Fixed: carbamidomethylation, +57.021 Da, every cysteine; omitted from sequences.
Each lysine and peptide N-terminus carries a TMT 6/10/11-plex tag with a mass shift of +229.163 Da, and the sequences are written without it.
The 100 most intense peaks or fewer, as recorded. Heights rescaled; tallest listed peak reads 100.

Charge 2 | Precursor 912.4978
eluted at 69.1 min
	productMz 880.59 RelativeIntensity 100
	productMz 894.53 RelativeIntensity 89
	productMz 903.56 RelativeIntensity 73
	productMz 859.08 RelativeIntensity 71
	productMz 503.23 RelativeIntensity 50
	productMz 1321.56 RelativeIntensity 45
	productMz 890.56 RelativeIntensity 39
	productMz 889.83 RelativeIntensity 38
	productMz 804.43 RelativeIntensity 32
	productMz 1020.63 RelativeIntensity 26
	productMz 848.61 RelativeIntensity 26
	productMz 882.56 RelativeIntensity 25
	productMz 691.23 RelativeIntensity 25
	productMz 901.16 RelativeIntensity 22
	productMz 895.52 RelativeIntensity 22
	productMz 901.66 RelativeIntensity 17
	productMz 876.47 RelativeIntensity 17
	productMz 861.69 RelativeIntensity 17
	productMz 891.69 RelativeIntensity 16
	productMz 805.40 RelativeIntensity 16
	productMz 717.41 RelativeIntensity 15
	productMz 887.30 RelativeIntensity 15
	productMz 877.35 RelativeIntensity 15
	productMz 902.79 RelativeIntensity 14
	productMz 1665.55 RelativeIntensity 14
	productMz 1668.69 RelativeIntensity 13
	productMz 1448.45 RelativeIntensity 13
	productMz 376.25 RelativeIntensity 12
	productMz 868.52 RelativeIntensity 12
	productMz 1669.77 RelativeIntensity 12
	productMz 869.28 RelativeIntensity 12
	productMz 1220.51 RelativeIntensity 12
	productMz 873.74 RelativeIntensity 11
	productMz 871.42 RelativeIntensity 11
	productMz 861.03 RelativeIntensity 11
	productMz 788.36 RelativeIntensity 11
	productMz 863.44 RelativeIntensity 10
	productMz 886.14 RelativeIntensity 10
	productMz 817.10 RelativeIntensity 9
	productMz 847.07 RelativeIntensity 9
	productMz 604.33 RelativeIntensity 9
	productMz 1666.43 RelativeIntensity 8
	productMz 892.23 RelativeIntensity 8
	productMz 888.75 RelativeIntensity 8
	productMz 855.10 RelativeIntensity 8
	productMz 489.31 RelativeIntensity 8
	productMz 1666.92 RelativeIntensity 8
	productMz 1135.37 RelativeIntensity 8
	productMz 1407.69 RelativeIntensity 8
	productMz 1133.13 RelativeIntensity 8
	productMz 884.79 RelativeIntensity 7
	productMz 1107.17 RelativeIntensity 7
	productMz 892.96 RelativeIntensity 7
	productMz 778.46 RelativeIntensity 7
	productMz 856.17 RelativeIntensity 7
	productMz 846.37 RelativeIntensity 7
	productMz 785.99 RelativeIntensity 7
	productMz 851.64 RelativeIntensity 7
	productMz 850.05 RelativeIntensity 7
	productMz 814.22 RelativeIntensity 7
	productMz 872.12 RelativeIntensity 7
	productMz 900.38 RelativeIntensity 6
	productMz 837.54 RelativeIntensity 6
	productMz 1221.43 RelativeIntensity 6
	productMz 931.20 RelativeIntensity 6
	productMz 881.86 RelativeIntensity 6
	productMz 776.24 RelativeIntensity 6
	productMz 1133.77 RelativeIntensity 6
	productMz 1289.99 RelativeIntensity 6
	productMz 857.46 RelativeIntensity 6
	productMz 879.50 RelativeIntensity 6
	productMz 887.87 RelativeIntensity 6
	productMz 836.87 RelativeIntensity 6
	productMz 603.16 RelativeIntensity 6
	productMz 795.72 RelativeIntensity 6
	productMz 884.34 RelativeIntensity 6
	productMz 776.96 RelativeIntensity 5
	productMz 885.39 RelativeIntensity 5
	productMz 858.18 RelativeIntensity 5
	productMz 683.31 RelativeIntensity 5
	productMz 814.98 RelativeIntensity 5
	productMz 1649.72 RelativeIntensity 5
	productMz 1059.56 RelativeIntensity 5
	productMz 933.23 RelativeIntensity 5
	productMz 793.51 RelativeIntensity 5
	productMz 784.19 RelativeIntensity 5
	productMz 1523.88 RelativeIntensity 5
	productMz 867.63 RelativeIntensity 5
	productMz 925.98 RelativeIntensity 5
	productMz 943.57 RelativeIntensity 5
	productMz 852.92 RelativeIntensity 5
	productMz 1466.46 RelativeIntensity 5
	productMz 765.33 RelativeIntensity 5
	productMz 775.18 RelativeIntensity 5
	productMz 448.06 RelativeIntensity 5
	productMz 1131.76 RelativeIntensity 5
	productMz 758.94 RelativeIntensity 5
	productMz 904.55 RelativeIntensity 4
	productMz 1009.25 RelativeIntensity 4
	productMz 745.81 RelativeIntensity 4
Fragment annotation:
y1 +K 376.25
y2 +L 489.31
y4 +NN 717.41
y6 +TW(ox) 1020.63
y7 +I 1133.77
y8 +S 1220.51
y9 +T 1321.56
y11 +SD 1523.88
b3 +ASD 503.23
b4 +T 604.33
b5 +S 691.23
b6 +I 804.43
b11 1448.45
b7-H2O 887.30
precursor-H2O^2 903.56
b6 M+1 805.40
Suggested sequence: ASDTSITW(ox)NNLK, probability 60%

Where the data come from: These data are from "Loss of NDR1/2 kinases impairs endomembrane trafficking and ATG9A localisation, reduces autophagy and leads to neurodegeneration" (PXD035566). Material from Mus musculus was analysed. Hippocampus lysis, trypsin digestion, TMT 10-plex labelling, pooling, C18 cleanup, sequential TiO2/Fe-NTA phosphoenrichment (flow-through for total proteome), high-pH reversed-phase fractionation; DDA on Orbitrap Eclipse with HCD MS2 or SPS MS3. Sample conditions: strain: C57BL/6J background; material: hippocampus; time: postnatal day 20; extract: total proteome (phospho-enrichment flow-through), high-pH reversed-phase fraction; tmt mix: 5 control and 5 Ndr1/2 double knockout hippocampi; fraction: high-pH fraction 4. Proteins were proteolysed with trypsin. How were the spectra acquired? On Orbitrap Eclipse, using CID. Fragment tolerance: 0.5 m/z.